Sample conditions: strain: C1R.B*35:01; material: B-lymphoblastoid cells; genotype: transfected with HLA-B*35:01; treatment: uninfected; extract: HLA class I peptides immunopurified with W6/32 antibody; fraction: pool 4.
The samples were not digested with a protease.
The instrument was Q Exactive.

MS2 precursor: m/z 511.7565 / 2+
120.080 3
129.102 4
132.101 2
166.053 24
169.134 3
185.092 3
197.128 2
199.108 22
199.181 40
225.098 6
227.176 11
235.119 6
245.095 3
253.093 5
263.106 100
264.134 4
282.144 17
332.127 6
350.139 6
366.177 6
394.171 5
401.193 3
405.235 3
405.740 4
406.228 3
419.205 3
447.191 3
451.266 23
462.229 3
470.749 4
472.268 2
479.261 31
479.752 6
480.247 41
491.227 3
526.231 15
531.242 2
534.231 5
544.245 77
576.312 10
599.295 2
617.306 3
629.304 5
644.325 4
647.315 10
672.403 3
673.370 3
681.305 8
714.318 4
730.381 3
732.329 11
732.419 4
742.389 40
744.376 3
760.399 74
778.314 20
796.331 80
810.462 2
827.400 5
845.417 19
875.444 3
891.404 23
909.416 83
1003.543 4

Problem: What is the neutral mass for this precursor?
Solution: The m/z less the proton mass (1.00728), all multiplied by 2, is 1021.498 Da.

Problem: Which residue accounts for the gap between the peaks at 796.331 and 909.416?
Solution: It works out to 113.085, which fits leucine or isoleucine (L/I) (residue mass 113.084).

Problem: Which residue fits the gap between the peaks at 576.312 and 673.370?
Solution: Here the gap is 97.058, a match for proline (P) with its residue mass of 97.053.

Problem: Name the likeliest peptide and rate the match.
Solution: ILDHPPSPM[Oxidation] 0.99

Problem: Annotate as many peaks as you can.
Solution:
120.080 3 unassigned
129.102 4 unassigned
132.101 2 unassigned
166.053 24 y1
169.134 3 unassigned
185.092 3 int. PS
197.128 2 unassigned
199.108 22 y2-CH4SO
199.181 40 a2
225.098 6 int. DH-CO
227.176 11 b2
235.119 6 int. HP
245.095 3 y2-H2O
253.093 5 int. DH
263.106 100 y2
264.134 4 int. PPS-H2O
282.144 17 int. PPS
332.127 6 y3-H2O
350.139 6 y3
366.177 6 int. LDH
394.171 5 unassigned
401.193 3 unassigned
405.235 3 unassigned
405.740 4 unassigned
406.228 3 unassigned
419.205 3 int. HPPS
447.191 3 y4
451.266 23 a4
462.229 3 unassigned
470.749 4 unassigned
472.268 2 unassigned
479.261 31 b4
479.752 6 p-CH4SO++
480.247 41 y5-CH4SO
491.227 3 unassigned
526.231 15 y5-H2O
531.242 2 unassigned
534.231 5 unassigned
544.245 77 y5
576.312 10 b5
599.295 2 unassigned
617.306 3 y6-CH4SO
629.304 5 unassigned
644.325 4 unassigned
647.315 10 unassigned
672.403 3 unassigned
673.370 3 b6
681.305 8 y6
714.318 4 unassigned
730.381 3 unassigned
732.329 11 y7-CH4SO
732.419 4 unassigned
742.389 40 b7-H2O
744.376 3 unassigned
760.399 74 b7
778.314 20 y7-H2O
796.331 80 y7
810.462 2 unassigned
827.400 5 unassigned
845.417 19 y8-CH4SO
875.444 3 unassigned
891.404 23 y8-H2O
909.416 83 y8
1003.543 4 unassigned